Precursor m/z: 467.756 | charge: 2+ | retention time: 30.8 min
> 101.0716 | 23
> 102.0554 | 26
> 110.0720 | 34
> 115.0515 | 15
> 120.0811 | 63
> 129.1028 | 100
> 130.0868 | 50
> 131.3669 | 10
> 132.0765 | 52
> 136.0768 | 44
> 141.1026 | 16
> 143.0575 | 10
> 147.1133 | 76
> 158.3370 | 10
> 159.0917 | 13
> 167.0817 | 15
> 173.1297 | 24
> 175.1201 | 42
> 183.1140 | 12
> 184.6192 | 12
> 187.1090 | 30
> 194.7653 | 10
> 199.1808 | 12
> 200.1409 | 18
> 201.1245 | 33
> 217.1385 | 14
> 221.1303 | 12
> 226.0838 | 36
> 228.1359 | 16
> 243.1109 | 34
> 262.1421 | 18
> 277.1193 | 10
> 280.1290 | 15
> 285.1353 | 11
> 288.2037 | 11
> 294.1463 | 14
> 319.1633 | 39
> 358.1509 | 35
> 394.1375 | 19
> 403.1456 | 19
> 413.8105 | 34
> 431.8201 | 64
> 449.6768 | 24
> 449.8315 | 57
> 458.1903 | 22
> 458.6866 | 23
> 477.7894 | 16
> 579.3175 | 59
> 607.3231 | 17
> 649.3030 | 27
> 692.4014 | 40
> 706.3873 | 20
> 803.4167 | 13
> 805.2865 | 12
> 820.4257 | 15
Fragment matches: 129.1028 (y_1-H2O), 147.1133 (y_1), 120.0811 (imm(F)), 579.3175 (y_5), 130.0868 (y_1-NH3), 692.4014 (y_6), 319.1633 (y_3), 226.0838 (b_2-NH3), 243.1109 (b_2), 101.0716 (imm(Q)), 262.1421 (y_2)
Suggested sequence: NQIIFGDK
Certainty: almost certain
Modifications: none
Molecular formula: C42H67N11O13
Share of listed intensity explained: 36%
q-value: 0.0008
Species: Saccharomyces cerevisiae
Observed mass: 933.497 Da

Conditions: Species: Saccharomyces cerevisiae. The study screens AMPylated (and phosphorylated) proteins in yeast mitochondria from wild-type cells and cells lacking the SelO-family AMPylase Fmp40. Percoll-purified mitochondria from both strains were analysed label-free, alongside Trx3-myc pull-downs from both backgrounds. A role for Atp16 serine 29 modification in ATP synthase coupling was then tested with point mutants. Sample conditions: material: mitochondria; genotype: wild type; method: Orbitrap Exploris 480, DDA positive mode. The protein sample was treated with trypsin for digestion. The fragments were produced by HCD.